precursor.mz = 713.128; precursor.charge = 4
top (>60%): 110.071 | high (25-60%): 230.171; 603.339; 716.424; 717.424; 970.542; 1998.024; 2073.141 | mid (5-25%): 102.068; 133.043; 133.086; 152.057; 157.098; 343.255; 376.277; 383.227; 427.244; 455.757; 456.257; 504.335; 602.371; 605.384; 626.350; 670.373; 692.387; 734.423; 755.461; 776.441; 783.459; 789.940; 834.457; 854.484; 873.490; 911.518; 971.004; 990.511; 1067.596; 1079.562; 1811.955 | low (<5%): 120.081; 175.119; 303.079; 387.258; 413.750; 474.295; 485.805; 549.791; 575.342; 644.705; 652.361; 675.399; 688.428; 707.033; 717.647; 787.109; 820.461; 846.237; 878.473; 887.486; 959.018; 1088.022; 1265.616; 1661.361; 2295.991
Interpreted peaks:
110.071: Imm-H
230.171: intact tag
343.255: b1
376.277: y1
427.244: b5(2+)
455.757: b6(2+)
474.295: b2
504.335: y3
575.342: a3
603.339: b3
605.384: y4
688.428: a4
716.424: b4
734.423: y5
Top hit: [TMT6plex]-LMELHGEGSSSGK[TMT6plex]ATGDETGAK[TMT6plex]
Conf.: fairly confident, 90%
Modifications: a TMT 6/10/11-plex tag on the N-terminus, a TMT 6/10/11-plex tag on K13 and a TMT 6/10/11-plex tag on K22
Matched intensity: 38%
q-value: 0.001
Protein match: Small ribosomal subunit protein eS1 (RPS3A, P61247)
Precursor neutral mass: 2848.483 Da
Residues the ladder does not order: E7-D17, G20-A21

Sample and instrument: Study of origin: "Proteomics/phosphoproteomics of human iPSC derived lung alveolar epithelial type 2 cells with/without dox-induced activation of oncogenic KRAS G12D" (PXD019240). The specimen is from Homo sapiens. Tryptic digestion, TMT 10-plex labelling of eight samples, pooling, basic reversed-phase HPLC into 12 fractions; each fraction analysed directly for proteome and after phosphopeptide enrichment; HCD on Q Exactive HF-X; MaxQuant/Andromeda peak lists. Sample conditions: strain: iPSC line with NKX2-1 GFP and SFTPC tdTomato reporters; material: iPSC-derived alveolar epithelial type 2 cells; genotype: doxycycline-inducible KRAS G12D in AAVS1; extract: whole proteome; tmt mix: doxycycline vs vehicle. The protease here was trypsin. MS instrument: Q Exactive HF-X. The peak lists were processed by MaxQuant, which moves fragments of known charge to their 1+ m/z.